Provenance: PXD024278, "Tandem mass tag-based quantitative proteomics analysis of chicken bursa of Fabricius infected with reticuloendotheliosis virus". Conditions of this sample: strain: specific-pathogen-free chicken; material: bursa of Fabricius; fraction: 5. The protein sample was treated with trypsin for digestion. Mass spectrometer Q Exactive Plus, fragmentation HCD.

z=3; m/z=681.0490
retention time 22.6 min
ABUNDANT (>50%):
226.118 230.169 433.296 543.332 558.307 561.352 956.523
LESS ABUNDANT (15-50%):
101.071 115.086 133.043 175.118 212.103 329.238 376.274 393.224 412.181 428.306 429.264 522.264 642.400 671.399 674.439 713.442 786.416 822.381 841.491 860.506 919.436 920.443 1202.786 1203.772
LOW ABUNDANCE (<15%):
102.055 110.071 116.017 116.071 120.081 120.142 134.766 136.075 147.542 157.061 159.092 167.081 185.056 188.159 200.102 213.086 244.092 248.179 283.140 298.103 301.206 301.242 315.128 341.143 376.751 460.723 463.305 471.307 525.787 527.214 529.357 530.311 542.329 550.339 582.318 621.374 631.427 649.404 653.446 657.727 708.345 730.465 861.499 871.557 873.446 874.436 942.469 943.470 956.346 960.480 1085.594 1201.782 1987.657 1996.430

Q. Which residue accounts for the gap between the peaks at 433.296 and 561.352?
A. With a residue mass of 128.059, glutamine (Q) matches the gap of 128.056.

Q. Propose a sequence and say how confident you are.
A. [+229.1629]-VVDVAQDPQGELQGK[+229.1629], probability 0.99

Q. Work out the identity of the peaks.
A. intact tag = 230.169; b7 = 956.523; y2 = 433.296; b3 = 543.332; y3 = 561.352; y1 = 376.274; b4 = 642.400; y6 = 860.506; b5 = 713.442; y4 = 674.439; b6 = 841.491; b2 = 428.306; b1 = 329.238; internal AQDP = 412.181; immonium Q = 101.071; a1 = 301.242; internal AQD = 315.128; internal PQG = 283.140; immonium E = 102.055; internal QDP = 341.143

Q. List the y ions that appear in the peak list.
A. y1, y2, y3, y4 and y6.